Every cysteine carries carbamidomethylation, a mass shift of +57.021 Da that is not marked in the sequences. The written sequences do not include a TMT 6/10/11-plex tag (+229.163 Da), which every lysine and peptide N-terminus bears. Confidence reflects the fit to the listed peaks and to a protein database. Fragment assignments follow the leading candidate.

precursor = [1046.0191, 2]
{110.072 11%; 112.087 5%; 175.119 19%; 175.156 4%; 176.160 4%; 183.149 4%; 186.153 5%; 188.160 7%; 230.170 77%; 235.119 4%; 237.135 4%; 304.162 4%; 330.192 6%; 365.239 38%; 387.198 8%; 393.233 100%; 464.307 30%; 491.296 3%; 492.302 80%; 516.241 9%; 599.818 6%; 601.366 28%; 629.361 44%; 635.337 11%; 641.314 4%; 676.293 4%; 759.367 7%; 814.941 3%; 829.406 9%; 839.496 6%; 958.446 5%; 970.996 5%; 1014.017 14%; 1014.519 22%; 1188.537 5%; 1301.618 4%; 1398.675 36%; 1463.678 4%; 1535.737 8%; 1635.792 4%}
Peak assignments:
m/z 175.119: y(1) +R
m/z 304.162: y(2) +E
m/z 393.233: b(1) +Y
m/z 492.302: b(2) +V
m/z 629.361: b(3) +H
m/z 839.496: b(5) +PL
m/z 599.818: b(8)^2 +TEE
m/z 635.337: b(9)^2 +A
m/z 387.198: y(3)-CH4SO
m/z 516.241: y(4)-CH4SO
m/z 829.406: y(7)-CH4SO
m/z 958.446: y(8)-CH4SO
m/z 1188.537: y(10)-CH4SO
m/z 1301.618: y(11)-CH4SO
m/z 1398.675: y(12)-CH4SO
m/z 1535.737: y(13)-CH4SO
m/z 365.239: a(1)
m/z 464.307: a(2)
m/z 601.366: a(3)
m/z 1014.017: precursor-CH4SO^2
m/z 235.119: internal HP
m/z 237.135: internal VH
m/z 641.314: internal PLTEEA
m/z 110.072: H immonium
m/z 112.087: R-NH3 immonium
m/z 230.170: intact tag
m/z 1014.519: precursor-CH4SO^2 isotope
Shortlist:
* YVHPLTEEAIEEM[Oxidation]ER, probability 99%
Modifications: oxidation on M13
Molecular formula: C88[13C]4H144N21[15N]O31S
Calculated monoisotopic mass: 2090.0193 Da
Intensity explained: 91%
Backbone bonds with an ion: 8 of 14
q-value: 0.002
From protein: Ferrochelatase, mitochondrial (Fech, P22315)
Species: Mus musculus
Precursor neutral mass: 2090.024 Da
Residues the ladder does not order: P4-L5, T6-E8, I10-M13

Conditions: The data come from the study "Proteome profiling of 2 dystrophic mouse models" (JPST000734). Organism: Mus musculus. Conditions of this sample: strain: C57BL/6 background; material: tibialis anterior muscle; health: mixed: healthy and Duchenne muscular dystrophy models; multiplexed genotypes: wild type, mdx, mdx52 (3 mice each); fraction: IEF fraction 45. Proteins were proteolysed with trypsin. Acquisition: HCD on Q Exactive.